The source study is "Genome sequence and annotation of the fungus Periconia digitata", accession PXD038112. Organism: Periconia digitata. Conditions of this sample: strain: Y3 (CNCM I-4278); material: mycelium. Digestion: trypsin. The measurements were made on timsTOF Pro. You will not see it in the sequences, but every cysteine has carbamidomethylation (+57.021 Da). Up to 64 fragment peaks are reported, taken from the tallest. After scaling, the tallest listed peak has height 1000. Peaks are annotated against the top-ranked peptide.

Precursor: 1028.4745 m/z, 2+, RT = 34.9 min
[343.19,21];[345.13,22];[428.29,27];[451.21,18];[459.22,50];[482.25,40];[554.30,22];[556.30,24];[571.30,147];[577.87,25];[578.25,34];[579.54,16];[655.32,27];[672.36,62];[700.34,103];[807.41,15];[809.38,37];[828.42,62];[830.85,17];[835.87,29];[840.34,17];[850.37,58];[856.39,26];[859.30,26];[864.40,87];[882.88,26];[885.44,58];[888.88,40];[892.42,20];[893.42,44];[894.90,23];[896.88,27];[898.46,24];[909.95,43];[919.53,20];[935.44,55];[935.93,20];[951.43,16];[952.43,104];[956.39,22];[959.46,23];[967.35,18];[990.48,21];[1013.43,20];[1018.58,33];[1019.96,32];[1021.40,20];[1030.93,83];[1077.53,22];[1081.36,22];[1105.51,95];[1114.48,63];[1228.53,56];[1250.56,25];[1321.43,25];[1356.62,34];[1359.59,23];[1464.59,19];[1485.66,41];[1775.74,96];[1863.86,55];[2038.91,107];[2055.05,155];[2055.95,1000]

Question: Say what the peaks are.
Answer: 864.40 [y7+], 951.43 [y8+], 1114.48 [y9+], 1228.53 [y11+], 1356.62 [y12+], 1485.66 [y13+], 856.39 [y15++], 935.44 [y17++], 571.30 [b6+], 700.34 [b7+], 828.42 [b8+], 885.44 [b9+], 1105.51 [b11+], 672.36 [a7+], 1019.96 [precursor-NH3++]

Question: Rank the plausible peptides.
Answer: DASALLEQGGYSGPQMFER
Match confidence: 99%

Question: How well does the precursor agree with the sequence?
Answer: Calculation gives m/z 1028.4757, hence an error of -1.1 ppm.

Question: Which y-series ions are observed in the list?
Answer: y7, y8, y9, y11, y12, y13, y15 and y17.